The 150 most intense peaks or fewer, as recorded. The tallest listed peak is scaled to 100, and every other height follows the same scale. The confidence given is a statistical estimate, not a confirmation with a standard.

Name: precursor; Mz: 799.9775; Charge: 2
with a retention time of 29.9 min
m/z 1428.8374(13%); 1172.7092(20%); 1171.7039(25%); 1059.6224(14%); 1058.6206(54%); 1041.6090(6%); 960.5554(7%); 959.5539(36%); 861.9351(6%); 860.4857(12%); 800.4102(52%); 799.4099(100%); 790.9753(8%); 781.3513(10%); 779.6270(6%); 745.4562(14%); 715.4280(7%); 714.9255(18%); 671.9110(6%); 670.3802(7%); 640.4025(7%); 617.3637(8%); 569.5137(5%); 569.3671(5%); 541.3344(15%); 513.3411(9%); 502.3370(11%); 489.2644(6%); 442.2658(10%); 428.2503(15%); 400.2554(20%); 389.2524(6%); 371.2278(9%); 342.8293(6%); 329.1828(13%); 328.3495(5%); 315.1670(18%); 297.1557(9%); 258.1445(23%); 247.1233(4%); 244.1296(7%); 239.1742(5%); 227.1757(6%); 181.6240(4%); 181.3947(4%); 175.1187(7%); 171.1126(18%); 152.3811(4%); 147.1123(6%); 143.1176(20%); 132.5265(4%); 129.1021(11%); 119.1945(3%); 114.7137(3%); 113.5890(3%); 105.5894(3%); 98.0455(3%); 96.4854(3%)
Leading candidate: AVSGLIVVDKDLNKK
Posterior probability: 99%
Theoretical neutral mass: 1597.9403 Da
Share of listed intensity explained: 62%
Order not shown by the fragments: A1-V2, N13-K14
Peak assignments: 129.10 -> y1-18, 143.12 -> a2, 147.11 -> y1, 171.11 -> b2, 227.18 -> int. LI, 244.13 -> int. DK, 258.14 -> b3, 297.16 -> b4-18, 315.17 -> b4, 371.23 -> int. SGLI, 389.25 -> y3, 400.26 -> a5, 428.25 -> b5, 442.27 -> int. VVDK, 502.34 -> y4, 513.34 -> a6, 541.33 -> b6, 617.36 -> y5, 640.40 -> b7, 714.93 -> y13^2, 715.43 -> y13^2 13C, 745.46 -> y6, 790.98 -> parent-18^2, 860.49 -> y7, 959.55 -> y8, 960.56 -> y8 13C, 1058.62 -> y9, 1059.62 -> y9 13C, 1171.70 -> y10, 1172.71 -> y10 13C, 1428.84 -> y13

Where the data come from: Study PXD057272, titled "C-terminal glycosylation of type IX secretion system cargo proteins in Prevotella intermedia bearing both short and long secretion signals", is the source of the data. Sample from Prevotella intermedia ATCC 25611 = DSM 20706. Experimental condition: strain: ATCC 25611; medium: brain-heart infusion and tryptic soy broth with hemin, vitamin K and cysteine; time: 24 h growth. The protease used was trypsin. The measurements were made on Orbitrap Fusion Lumos.